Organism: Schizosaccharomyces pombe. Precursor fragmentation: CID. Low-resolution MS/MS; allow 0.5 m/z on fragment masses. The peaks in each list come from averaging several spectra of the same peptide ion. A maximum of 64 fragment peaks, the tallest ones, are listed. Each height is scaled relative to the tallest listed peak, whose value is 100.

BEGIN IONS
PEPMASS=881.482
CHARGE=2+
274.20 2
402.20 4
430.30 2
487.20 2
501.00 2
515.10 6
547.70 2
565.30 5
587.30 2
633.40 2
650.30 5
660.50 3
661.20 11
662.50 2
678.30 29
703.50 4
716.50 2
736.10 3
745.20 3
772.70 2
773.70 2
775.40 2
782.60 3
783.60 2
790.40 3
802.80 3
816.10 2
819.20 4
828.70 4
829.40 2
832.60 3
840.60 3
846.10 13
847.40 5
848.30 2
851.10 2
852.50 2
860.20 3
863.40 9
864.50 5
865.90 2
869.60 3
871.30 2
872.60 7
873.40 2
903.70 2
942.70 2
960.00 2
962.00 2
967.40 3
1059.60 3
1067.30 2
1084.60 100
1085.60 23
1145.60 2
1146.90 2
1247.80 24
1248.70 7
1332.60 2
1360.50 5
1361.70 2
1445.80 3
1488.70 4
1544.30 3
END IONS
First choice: IC[+57.0215]QLYPNAVSSVIVAK
Conf.: 0.99
PTMs: carbamidomethylation on C2
Matched intensity: 61%
Taxon: Schizosaccharomyces pombe
Residues whose order the peaks leave open: I1-C2, P6-V9, S10-V12, V14-K16
Assignments: {"274.20": "b2", "402.20": "b3", "430.30": "y4", "515.10": "b4", "650.30": "a5", "661.20": "b5-NH3", "678.30": "b5", "703.50": "y7", "1059.60": "b9", "1084.60": "y11", "1085.60": "y11 isotope", "1247.80": "y12", "1248.70": "y12 isotope", "1332.60": "b12", "1445.80": "b13", "1488.70": "y14"}